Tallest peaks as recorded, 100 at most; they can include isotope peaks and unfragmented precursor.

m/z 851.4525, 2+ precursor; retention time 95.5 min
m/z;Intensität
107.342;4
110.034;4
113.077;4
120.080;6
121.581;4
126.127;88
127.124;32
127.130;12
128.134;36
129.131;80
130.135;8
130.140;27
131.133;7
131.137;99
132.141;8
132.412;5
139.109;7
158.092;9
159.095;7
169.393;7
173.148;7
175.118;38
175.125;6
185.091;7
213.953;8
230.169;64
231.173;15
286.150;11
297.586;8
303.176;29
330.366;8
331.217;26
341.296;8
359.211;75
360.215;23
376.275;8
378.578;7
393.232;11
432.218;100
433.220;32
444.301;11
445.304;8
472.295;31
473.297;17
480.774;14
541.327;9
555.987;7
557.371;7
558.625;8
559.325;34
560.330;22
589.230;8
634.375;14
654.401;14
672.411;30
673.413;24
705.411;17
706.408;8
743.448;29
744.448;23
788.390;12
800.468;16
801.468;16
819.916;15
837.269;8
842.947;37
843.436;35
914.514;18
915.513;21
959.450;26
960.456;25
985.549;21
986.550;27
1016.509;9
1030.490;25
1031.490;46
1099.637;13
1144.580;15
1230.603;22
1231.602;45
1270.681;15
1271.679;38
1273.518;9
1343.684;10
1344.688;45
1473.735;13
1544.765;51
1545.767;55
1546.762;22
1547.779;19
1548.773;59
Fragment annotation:
432.22,y4
131.14,reporter
126.13,reporter
129.13,reporter
359.21,b1
230.17,whole tag
175.12,y1
128.13,reporter
559.33,b3
127.12,reporter
433.22,y4 iso1
472.30,b2
672.41,b4
743.45,b5
303.18,y3
130.14,reporter
959.45,y10
331.22,a1
1030.49,y11
960.46,y10 iso1
673.41,b4 iso1
744.45,b5 iso1
360.22,b1 iso1
560.33,b3 iso1
1230.60,y13
985.55,b8
915.51,b7 iso1
914.51,b7
473.30,b2 iso1
800.47,b6
801.47,b6 iso1
1270.68,b11
231.17,whole tag iso1
654.40,b4-H2O
127.13,reporter
788.39,y8
286.15,y3-NH3
444.30,a2
1343.68,y14
158.09,y1-NH3
130.14,reporter
132.14,reporter iso1
131.13,reporter
Ranked matches: {"(+229.16)-ELSLAGNALGDEGAR": 0.99}
Molecular formula: C68[13C]4H121N20[15N]O26; Precursor mass error: +0.5 ppm; Bonds covered: 11 of 14; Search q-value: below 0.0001; Residues the ladder does not order: L9-D11, G13-A14

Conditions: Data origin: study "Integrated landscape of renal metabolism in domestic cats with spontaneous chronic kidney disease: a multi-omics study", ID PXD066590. Sample organism: Felis catus. Sample conditions: material: kidney cortex. The proteins had been digested by trypsin. Measured on Orbitrap Fusion Lumos.